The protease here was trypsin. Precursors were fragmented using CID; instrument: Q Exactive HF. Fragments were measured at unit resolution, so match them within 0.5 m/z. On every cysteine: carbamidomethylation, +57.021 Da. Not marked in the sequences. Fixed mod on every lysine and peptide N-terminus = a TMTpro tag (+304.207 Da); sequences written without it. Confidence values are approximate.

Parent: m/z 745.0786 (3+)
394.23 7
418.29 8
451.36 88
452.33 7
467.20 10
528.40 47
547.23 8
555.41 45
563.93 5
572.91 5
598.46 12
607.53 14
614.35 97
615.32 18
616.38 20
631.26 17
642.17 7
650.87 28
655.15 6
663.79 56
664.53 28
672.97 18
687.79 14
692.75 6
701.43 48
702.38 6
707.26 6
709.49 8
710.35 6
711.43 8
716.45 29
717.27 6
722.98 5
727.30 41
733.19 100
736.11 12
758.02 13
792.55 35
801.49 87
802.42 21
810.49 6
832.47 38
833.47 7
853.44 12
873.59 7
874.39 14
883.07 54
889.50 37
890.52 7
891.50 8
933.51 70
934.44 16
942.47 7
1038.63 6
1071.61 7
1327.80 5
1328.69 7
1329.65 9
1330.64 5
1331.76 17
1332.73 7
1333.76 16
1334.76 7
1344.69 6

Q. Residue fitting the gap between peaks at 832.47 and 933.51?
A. The two peaks differ by 101.04; this matches threonine (T), residue mass 101.05.

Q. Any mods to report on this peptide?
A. No, there is none to report.

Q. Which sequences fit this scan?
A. LEGEVTPNSLSTSYK (0.99)

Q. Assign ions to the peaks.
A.
451.36  y1
614.35  y2
701.43  y3
802.42  y4
889.50  y5
650.87  y9²⁺
418.29  b1
547.23  b2
832.47  b5
933.51  b6
572.91  b8²⁺
616.38  b9²⁺
1344.69  b10
672.97  b10²⁺
716.45  b11²⁺
810.49  b13²⁺
1071.61  y7-H2O
563.93  b8-H2O²⁺
607.53  b9-H2O²⁺
1327.80  b10-NH3
663.79  b10-H2O²⁺
758.02  b12-H2O²⁺
801.49  b13-H2O²⁺
883.07  b14-H2O²⁺
452.33  y1 M+1
615.32  y2 M+1
702.38  y3 M+1
833.47  b5 M+1
890.52  y5 M+1
934.44  b6 M+1

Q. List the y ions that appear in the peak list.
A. y1, y2, y3, y4, y5 and y9.

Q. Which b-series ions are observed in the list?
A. b1, b2, b5, b6, b8, b9, b10, b11 and b13.